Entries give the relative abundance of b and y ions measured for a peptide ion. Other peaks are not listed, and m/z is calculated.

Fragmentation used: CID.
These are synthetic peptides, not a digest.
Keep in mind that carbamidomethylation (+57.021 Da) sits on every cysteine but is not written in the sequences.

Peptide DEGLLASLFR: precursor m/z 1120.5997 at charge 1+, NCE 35
[322.187, 1] "y2"
[415.182, 1] "b4"
[435.271, 1] "y3"
[522.303, 1] "y4"
[528.266, 1] "b5"
[593.341, 1] "y5"
[599.304, 1] "b6"
[686.336, 1] "b7"
[706.425, 1] "y6"
[799.420, 1] "b8"
[819.509, 1] "y7"
[876.530, 40] "y8"
[946.488, 1] "b9"
[1005.573, 100] "y9"

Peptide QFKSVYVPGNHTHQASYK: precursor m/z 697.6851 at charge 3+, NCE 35
[199.108, 1] "y3^2+"
[202.618, 1] "b3^2+"
[246.134, 1] "b4^2+"
[276.134, 3] "b2"
[310.176, 4] "y2"
[367.185, 3] "y6^2+"
[377.200, 1] "b6^2+"
[397.208, 7] "y3"
[404.229, 4] "b3"
[417.709, 4] "y7^2+"
[468.245, 7] "y4"
[475.261, 5] "b8^2+"
[486.238, 8] "y8^2+"
[491.261, 2] "b4"
[543.260, 6] "y9^2+"
[560.793, 3] "b10^2+"
[590.330, 4] "b5"
[596.304, 10] "y5"
[620.297, 79] "y11^2+"
[669.831, 23] "y12^2+"
[679.846, 70] "b12^2+"
[733.363, 23] "y6"
[748.376, 1] "b13^2+"
[751.363, 33] "y13^2+"
[753.393, 5] "b6"
[800.897, 32] "y14^2+"
[812.405, 1] "b14^2+"
[834.410, 37] "y7"
[844.413, 100] "y15^2+"
[852.461, 5] "b7"
[891.440, 2] "b16^2+"
[908.460, 63] "y16^2+"
[949.514, 2] "b8"
[971.469, 3] "y8"
[972.971, 8] "b17^2+"
[1006.536, 2] "b9"
[1085.512, 2] "y9"
[1120.579, 6] "b10"
[1142.534, 4] "y10"
[1239.587, 12] "y11"
[1338.655, 1] "y12"
[1600.787, 1] "y14"

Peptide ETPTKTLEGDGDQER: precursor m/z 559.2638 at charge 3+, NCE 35
[175.119, 4] "y1"
[231.098, 3] "b2"
[274.127, 2] "y4^2+"
[279.150, 1] "b5^2+"
[302.638, 1] "y5^2+"
[304.162, 5] "y2"
[328.150, 1] "b3"
[360.151, 7] "y6^2+"
[386.216, 2] "b7^2+"
[388.662, 33] "y7^2+"
[429.198, 1] "b4"
[432.220, 6] "y3"
[450.737, 5] "b8^2+"
[453.183, 13] "y8^2+"
[479.248, 4] "b9^2+"
[509.725, 6] "y9^2+"
[536.761, 5] "b10^2+"
[547.247, 100] "y4"
[565.272, 1] "b11^2+"
[604.269, 6] "y5"
[622.786, 3] "b12^2+"
[624.297, 9] "y11^2+"
[658.341, 2] "b6"
[674.821, 4] "y12^2+"
[686.815, 4] "b13^2+"
[719.295, 7] "y6"
[723.347, 49] "y13^2+"
[751.336, 1] "b14^2+"
[771.425, 5] "b7"
[773.871, 6] "y14^2+"
[776.317, 17] "y7"
[900.467, 1] "b8"
[905.360, 3] "y8"
[957.489, 1] "b9"
[1072.516, 1] "b10"
[1119.491, 1] "y10"

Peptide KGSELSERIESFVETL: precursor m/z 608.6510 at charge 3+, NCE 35
[186.124, 1] "b2"
[233.150, 8] "y2"
[258.145, 1] "b5^2+"
[301.661, 1] "b6^2+"
[362.192, 3] "y3"
[366.182, 1] "b7^2+"
[402.198, 1] "b4"
[444.233, 1] "b8^2+"
[461.261, 1] "y4"
[500.775, 1] "b9^2+"
[515.282, 1] "b5"
[565.296, 52] "b10^2+"
[602.314, 1] "b6"
[608.812, 1] "b11^2+"
[655.335, 1] "y11^2+"
[682.346, 16] "b12^2+"
[695.361, 1] "y6"
[731.880, 71] "b13^2+"
[776.399, 1] "y13^2+"
[796.402, 100] "b14^2+"
[819.915, 1] "y14^2+"
[824.404, 1] "y7"
[846.926, 98] "b15^2+"
[887.458, 1] "b8"
[937.488, 1] "y8"
[1000.542, 1] "b9"
[1093.589, 1] "y9"
[1129.585, 1] "b10"